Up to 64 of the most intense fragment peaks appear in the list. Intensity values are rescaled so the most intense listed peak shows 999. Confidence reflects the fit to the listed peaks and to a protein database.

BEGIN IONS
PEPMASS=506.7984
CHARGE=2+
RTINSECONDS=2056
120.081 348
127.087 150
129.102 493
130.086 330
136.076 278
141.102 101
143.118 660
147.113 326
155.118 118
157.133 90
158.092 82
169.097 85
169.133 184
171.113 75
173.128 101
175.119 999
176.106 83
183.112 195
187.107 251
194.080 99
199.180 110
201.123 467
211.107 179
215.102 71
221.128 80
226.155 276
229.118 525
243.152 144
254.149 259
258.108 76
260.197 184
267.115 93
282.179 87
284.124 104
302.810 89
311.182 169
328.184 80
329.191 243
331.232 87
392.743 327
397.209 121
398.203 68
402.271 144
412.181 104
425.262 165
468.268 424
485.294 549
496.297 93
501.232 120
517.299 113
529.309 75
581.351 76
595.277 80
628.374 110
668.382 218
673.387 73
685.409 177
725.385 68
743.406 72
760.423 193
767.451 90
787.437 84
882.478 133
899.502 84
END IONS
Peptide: IDVSLPGRR
Assignment confidence: secure
Elemental formula: C43H77N15O13
Intensity explained: 40%
Cleavages seen: 5 of 8
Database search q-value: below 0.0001
Protein's organism: Proteus mirabilis
Precursor neutral mass: 1011.582 Da
Assigned peaks:
175.119  y1
485.294  y4
243.152  y4++
685.409  y6
392.743  y7++
899.502  y8
229.118  b2
328.184  b3
158.092  y1-NH3
468.268  y4-NH3
581.351  y5-NH3
668.382  y6-NH3
767.451  y7-NH3
882.478  y8-NH3
211.107  b2-H2O
397.209  b4-H2O
201.123  a2
311.182  int(PGR)

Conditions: Organisms in this study: Candida albicans and Proteus mirabilis HI4320. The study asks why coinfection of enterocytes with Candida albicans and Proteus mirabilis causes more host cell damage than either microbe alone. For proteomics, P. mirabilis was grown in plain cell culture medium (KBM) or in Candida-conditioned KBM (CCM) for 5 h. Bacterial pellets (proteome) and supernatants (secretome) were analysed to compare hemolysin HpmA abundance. Peptides were produced with trypsin as the protease. Instrument for these spectra: Q Exactive HF.